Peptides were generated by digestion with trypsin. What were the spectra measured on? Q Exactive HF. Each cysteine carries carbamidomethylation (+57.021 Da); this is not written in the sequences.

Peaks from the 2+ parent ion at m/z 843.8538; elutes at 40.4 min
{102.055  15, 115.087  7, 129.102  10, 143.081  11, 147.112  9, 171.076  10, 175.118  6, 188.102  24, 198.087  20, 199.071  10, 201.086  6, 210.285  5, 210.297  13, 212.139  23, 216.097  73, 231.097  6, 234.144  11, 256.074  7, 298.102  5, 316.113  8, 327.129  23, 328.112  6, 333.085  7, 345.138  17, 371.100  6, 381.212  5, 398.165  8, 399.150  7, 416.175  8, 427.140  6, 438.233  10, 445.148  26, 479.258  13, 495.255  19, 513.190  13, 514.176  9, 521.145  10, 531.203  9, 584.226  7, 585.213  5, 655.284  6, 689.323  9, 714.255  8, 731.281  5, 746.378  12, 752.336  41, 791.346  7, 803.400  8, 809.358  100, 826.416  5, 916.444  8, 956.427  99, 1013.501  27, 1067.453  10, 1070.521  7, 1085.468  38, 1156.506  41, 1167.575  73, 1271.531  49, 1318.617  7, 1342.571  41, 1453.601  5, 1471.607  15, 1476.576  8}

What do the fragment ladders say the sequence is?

The precursor at m/z 843.8538 with charge 2+ has a neutral mass of 1685.693 Da.

The y series goes from the C-terminus, and its starting value is water plus a proton (19.018):
y1 147.112: +128.094 = K
y2 234.144: +87.032 = S
y3 381.212: +147.068 = F
y4 438.233: +57.021 = G
y5 495.255: +57.022 = G
y6 655.284: +160.029 = C(+57.02)
y7 752.336: +97.052 = P
y8 809.358: +57.022 = G
y9 956.427: +147.069 = F
y10 1085.468: +129.041 = E
y11 1156.506: +71.038 = A
y12 1271.531: +115.025 = D
y13 1342.571: +71.040 = A
y14 1471.607: +129.036 = E
The last y ion falls 215.09 short of MH+, which corresponds to perhaps N + T, or Q + S (order unknown)

The b ions, taken from the N-terminus, build up from a proton (1.007):
b2 216.097: +215.090 = perhaps N + T, or Q + S (order unknown)
b3 345.138: +129.041 = E
b4 416.175: +71.037 = A
b5 531.203: +115.028 = D
b7 731.281: +200.078 = perhaps A + E (order unknown)

That gives (215.090 Da)EADAEFGPCGGFSK; these steps do not settle the rest.

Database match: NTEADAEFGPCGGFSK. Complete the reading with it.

NT accounts for the 215.090 gap (calc. 215.091).
The peptide's calculated mass is 1685.699 Da.

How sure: very high, 99%
Peaks accounted for: y1 +K 147.112 | y2 +S 234.144 | y3 +F 381.212 | y4 +G 438.233 | y5 +G 495.255 | y6 +C 655.284 | y7 +P 752.336 | y8 +G 809.358 | y9 +F 956.427 | y10 +E 1085.468 | y11 +A 1156.506 | y12 +D 1271.531 | y13 +A 1342.571 | y14 +E 1471.607 | b2 +NT 216.097 | b3 +E 345.138 | b4 +A 416.175 | b5 +D 531.203 | b7 +AE 731.281 | y1-H2O 129.102 | y8-H2O 791.346 | y10-H2O 1067.453 | y14-H2O 1453.601 | b2-H2O 198.087 | b2-NH3 199.071 | b3-H2O 327.129 | b3-NH3 328.112 | b4-H2O 398.165 | b4-NH3 399.150 | b5-H2O 513.190 | b5-NH3 514.176 | b6-H2O 584.226 | b6-NH3 585.213 | b7-NH3 714.255 | a2 188.102 | EA internal 201.086 | TE internal 231.097 | EAD-H2O internal 298.102 | EAD internal 316.113 | E immonium 102.055